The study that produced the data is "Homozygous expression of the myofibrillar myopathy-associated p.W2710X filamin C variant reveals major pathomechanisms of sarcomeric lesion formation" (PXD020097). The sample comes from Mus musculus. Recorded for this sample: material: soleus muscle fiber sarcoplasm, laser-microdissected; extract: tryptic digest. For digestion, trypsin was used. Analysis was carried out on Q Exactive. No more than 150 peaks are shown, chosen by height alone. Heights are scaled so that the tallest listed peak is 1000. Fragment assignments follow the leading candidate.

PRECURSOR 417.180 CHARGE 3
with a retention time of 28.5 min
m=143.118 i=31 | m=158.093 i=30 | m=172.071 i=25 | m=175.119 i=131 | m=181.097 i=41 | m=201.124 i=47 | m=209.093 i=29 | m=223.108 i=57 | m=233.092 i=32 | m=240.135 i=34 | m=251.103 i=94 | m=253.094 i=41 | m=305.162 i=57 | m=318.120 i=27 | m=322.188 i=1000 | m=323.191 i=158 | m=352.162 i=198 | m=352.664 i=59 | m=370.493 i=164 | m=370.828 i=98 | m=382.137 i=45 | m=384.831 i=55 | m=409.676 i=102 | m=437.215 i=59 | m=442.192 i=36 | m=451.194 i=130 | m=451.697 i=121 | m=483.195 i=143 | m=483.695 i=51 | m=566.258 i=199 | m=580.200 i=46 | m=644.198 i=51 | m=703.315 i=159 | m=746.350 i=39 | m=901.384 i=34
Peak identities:
158.093: y1-17
172.071: b2
175.119: y1
253.094: internal-DH
305.162: y2-17
322.188: y2
323.191: y2 13C
352.162: y5^2
352.664: y5^2 13C
382.137: internal-DHE
409.676: y6^2
437.215: y3
451.194: y7-64^2
451.697: y7-64^2 13C
483.195: y7^2
483.695: y7^2 13C
566.258: y4
703.315: y5
901.384: y7-64
Top hit: NGLM[Oxidation]DHEDFR - secure
Explained intensity: 76%; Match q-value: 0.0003; Organism: Mus musculus; Precursor neutral mass: 1248.518 Da; Residues the ladder does not order: N1-G2